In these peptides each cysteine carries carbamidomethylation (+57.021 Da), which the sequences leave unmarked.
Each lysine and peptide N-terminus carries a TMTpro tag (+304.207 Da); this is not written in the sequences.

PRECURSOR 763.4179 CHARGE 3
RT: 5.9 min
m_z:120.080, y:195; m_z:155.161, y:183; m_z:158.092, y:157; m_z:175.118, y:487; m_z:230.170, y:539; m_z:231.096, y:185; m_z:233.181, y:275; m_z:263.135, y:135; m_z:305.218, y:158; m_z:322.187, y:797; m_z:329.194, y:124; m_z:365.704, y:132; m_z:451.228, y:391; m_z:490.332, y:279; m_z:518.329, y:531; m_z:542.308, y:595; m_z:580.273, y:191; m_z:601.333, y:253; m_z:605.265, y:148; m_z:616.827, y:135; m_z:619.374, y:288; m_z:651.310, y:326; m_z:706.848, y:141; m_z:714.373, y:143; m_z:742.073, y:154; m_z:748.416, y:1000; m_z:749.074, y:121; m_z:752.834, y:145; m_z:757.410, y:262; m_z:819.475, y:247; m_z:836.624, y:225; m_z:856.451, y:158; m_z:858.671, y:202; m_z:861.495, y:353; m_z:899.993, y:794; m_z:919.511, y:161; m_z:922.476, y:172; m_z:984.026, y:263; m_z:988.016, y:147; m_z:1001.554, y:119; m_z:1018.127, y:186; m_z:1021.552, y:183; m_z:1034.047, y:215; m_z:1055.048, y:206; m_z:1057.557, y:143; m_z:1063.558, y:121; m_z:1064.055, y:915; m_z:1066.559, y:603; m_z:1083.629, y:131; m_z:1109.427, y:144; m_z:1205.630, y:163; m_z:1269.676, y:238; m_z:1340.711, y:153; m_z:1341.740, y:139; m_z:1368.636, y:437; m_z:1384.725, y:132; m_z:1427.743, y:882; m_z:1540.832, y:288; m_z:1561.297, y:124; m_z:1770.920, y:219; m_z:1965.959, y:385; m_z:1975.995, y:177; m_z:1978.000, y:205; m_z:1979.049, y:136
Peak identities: b5 = 748.416, y10 = 1427.743, y2 = 322.187, y6^2 = 542.308, b3 = 518.329, y1 = 175.118, y3 = 451.228, b6 = 861.495, y5 = 651.310, b4 = 619.374, y11 = 1540.832, a3 = 490.332, b14^2 = 984.026, p-18^3 = 757.410, b11^2 = 819.475, y8 = 1269.676, y13 = 1770.920, imm(F) = 120.080, y4 = 580.273, int(TE) = 231.096, b10 = 1205.630, b13^2 = 919.511, y1-17 = 158.092, y9 = 1340.711, y10^2 = 714.373, b15^2 = 1057.557, b8-18 = 1001.554
Proposed sequence: GGVTEISAADKAEEFR
Probability: 99%
PTMs: only the fixed ones; Chemical formula: C87[13C]14H164N22[15N]4O33; Calculated monoisotopic mass: 2287.2305 Da; Explained intensity: 51%; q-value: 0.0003; Order taken from the database: G1-V3, A9-D10

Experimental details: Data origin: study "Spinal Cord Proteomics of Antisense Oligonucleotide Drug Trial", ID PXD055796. Source species: Homo sapiens. The sample: run type: fraction series; material: spinal cord tissue; extract: high-pH reversed-phase peptide fraction; fraction: 62. The digest was prepared with trypsin. The mass spectrometer used was Orbitrap Astral, with HCD as the fragmentation method.